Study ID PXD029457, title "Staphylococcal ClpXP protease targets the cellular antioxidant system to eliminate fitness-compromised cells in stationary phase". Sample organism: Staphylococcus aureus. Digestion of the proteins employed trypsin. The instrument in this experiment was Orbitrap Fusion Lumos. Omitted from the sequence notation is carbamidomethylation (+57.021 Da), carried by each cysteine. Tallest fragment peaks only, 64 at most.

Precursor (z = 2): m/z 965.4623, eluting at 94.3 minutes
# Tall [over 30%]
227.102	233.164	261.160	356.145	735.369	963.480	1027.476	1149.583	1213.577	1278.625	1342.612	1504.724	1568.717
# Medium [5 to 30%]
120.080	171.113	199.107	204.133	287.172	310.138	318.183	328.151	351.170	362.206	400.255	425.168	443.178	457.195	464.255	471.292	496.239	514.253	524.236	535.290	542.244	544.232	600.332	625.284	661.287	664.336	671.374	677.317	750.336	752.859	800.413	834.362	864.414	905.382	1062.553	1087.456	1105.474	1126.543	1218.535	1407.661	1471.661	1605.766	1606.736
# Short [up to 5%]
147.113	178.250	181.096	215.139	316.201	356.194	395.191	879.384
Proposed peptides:
* FLTPEESVYEAEALM[Oxidation]GK (99%)
Modified residues: oxidation on M15 | Calculated monoisotopic mass: 1928.9077 Da | Mass error: +1.2 ppm | Share of listed intensity explained: 87% | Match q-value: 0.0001 | Protein's organism: Staphylococcus aureus | Cleavage: one end was not made by the enzyme
Peak labels:
120.08 imm(F)
147.11 y1+
171.11 int(TP-CO)
181.10 int(TP-H2O)
199.11 int(TP)
204.13 y2+
215.14 int(LT)
227.10 int(PE)
233.16 a2+
261.16 b2+
287.17 y3-CH4SO+
310.14 int(TPE-H2O)
328.15 int(TPE)
351.17 y3+
356.15 int(PEE)
362.21 b3+
400.26 y4-CH4SO+
443.18 int(PEES)
457.20 int(TPEE)
464.26 y4+
471.29 y5-CH4SO+
535.29 y5+
542.24 int(PEESV)
600.33 y6-CH4SO+
664.34 y6+
671.37 y7-CH4SO+
735.37 y7+
800.41 y8-CH4SO+
864.41 y8+
963.48 y9-CH4SO+
1027.48 y9+
1062.55 y10-CH4SO+
1126.54 y10+
1149.58 y11-CH4SO+
1213.58 y11+
1278.63 y12-CH4SO+
1342.61 y12+
1407.66 y13-CH4SO+
1471.66 y13+
1504.72 y14-CH4SO+
1568.72 y14+
1605.77 y15-CH4SO+